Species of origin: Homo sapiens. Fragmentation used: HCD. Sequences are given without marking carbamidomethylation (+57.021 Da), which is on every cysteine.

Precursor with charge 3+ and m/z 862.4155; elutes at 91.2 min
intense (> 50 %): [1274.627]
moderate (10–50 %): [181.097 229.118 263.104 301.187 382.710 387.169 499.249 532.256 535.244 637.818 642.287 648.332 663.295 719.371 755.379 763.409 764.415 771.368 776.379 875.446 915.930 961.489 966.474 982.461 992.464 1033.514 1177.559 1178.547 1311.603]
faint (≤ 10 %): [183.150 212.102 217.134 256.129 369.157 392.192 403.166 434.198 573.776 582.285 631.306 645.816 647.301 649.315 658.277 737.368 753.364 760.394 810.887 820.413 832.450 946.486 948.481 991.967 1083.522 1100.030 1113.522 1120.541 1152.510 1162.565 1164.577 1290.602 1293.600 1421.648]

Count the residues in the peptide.
The peptide is 25 residues long.

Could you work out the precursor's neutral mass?
First m/z − 1.00728, then × 3: 2584.225 Da.

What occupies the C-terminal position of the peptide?
R, arginine.

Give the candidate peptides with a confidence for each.
1. PASMPGTLPNPTM[Oxidation]PGSSAVLMPMER, 99%

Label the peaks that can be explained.
532.256 y4 | 663.295 y5 | 776.379 y6 | 875.446 y7 | 946.486 y8 | 1033.514 y9 | 1120.541 y10 | 1177.559 y11 | 1274.627 y12 | 637.818 y12^2 | 1421.648 y13 | 915.930 y17^2 | 1100.030 y21^2 | 256.129 b3 | 387.169 b4 | 642.287 b7 | 755.379 b8 | 966.474 b10 | 1164.577 b12 | 1311.603 b13 | 369.157 b4-H2O | 737.368 b8-H2O | 1293.600 b13-H2O | 212.102 internal-PN | 403.166 internal-TM[Oxidation]PG | 499.249 internal-PGSSAV